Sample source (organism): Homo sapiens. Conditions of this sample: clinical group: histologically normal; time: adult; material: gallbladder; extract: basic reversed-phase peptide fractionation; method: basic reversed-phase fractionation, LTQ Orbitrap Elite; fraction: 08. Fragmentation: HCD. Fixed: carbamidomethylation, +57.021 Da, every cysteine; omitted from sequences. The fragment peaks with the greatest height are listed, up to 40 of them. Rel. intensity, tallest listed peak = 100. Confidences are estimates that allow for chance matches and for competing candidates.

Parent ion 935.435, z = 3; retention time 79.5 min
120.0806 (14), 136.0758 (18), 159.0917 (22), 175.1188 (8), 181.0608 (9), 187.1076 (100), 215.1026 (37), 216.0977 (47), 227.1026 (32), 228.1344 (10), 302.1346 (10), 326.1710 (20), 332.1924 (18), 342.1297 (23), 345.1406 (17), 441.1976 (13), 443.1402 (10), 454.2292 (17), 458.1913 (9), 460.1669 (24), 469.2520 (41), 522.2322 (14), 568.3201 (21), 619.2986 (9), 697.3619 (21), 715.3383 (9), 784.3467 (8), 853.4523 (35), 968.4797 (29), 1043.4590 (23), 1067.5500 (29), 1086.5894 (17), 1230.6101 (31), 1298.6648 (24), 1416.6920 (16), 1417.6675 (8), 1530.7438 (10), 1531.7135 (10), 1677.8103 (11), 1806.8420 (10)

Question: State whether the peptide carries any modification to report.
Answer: No reportable modification.

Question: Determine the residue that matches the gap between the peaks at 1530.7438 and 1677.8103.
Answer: The gap equals 147.0665 and corresponds to phenylalanine (F), which has a residue mass of 147.0684.

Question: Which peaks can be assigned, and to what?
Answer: 120.0806 imm. F; 136.0758 imm. Y; 159.0917 imm. W; 187.1076 a2; 215.1026 b2; 216.0977 int. SQ; 227.1026 int. PE; 228.1344 int. VQ; 302.1346 b3; 326.1710 int. PEV; 332.1924 y3; 342.1297 int. EDP; 345.1406 int. SQE; 441.1976 int. DPEV; 454.2292 int. PEVQ; 460.1669 int. SQED; 469.2520 y4; 568.3201 y5; 697.3619 y6; 715.3383 int. PEVQFN; 853.4523 y8; 968.4797 y9; 1067.5500 y10; 1230.6101 y11; 1416.6920 y12; 1530.7438 y13; 1677.8103 y14

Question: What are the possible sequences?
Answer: DVSQEDPEVQFNWYVDGVEVHNAK
Reliability: high, 99%

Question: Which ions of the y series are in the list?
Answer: y3, y4, y5, y6, y8, y9, y10, y11, y12, y13 and y14.